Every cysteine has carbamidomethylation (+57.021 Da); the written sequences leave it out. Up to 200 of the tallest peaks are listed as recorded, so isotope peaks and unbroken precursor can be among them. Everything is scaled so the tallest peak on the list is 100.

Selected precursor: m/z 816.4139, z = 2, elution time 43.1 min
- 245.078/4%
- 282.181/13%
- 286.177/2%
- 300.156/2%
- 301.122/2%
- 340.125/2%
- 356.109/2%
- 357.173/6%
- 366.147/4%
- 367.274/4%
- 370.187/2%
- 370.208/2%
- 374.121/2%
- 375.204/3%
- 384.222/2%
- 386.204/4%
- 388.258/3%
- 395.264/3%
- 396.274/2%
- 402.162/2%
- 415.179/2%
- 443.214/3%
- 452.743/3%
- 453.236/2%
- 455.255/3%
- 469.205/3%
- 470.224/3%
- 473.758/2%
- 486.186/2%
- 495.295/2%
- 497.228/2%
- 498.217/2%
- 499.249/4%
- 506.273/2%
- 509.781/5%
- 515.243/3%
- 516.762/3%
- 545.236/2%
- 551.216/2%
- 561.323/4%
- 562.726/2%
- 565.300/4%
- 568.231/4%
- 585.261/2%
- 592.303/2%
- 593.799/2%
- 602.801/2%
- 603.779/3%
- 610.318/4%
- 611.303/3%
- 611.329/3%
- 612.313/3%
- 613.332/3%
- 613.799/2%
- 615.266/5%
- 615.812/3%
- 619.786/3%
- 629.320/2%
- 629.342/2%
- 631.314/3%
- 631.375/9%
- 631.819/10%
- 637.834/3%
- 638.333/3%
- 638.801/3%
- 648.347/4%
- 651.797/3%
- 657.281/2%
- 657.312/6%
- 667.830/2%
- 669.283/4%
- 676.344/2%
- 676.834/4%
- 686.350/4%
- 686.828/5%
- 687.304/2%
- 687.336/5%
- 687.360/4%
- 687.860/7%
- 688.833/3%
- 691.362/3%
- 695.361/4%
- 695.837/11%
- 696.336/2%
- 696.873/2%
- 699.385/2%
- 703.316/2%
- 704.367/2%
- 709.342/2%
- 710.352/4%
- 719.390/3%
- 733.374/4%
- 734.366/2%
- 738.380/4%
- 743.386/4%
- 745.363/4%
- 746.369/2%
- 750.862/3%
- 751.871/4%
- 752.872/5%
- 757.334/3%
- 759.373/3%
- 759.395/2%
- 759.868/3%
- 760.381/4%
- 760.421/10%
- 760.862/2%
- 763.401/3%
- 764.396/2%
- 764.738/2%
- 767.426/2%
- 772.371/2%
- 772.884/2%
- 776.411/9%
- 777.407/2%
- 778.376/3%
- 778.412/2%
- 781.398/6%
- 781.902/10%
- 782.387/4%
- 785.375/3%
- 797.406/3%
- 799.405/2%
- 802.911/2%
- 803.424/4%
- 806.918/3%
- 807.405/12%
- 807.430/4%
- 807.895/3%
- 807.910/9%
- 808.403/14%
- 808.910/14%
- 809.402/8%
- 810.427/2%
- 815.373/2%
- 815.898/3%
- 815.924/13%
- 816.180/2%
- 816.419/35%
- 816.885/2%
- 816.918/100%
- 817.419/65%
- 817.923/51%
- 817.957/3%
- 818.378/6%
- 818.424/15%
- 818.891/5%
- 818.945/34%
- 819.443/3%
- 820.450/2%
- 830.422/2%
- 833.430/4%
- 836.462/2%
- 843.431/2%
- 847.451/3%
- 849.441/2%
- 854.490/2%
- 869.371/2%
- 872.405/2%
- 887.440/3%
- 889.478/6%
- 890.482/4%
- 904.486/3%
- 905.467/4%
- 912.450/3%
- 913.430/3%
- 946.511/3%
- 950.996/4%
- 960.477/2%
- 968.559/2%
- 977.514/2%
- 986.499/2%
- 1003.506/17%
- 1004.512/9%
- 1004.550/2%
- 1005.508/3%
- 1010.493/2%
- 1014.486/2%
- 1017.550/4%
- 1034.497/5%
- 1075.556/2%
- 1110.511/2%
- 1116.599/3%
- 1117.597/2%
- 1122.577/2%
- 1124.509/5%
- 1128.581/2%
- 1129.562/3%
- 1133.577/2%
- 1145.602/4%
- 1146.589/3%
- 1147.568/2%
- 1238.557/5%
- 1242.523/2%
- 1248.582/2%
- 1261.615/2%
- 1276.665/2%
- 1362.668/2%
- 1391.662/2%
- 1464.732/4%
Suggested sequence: LEGNTINEEAATAIGK isolated at M+1
Confidence: possible, 55%
Competing matches: LEGN(deam)TINEEAATAIGK - unlikely, 30%
Fragment matches, assuming the first:
b3: 300.156
y4: 388.258
b5-H2O: 497.228
b5-NH3: 498.217
b5: 515.243
b6-H2O: 610.318
b6-NH3: 611.303
y7: 631.375
y14-NH3++: 686.350
y8-NH3: 743.386
y15-NH3++: 750.862
y15++: 759.373
y15++ isotope: 759.868
y8: 760.421
precursor-H2O++: 806.918
precursor-NH3++: 807.405
precursor-NH3++ isotope: 807.910
precursor++: 815.924
precursor++ isotope: 816.419
y9: 889.478
y9 isotope: 890.482
y10-NH3: 986.499
y10: 1003.506
y10 isotope: 1004.512
y10 2nd isotope: 1005.508
y11: 1116.599
y11 isotope: 1117.597
b11-H2O: 1124.509

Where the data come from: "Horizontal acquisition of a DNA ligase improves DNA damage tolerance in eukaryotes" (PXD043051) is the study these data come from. The analysed material came from Adineta vaga. Conditions of this sample: material: whole animal soluble protein extract. The digesting enzyme was trypsin. MS/MS acquired on timsTOF Pro.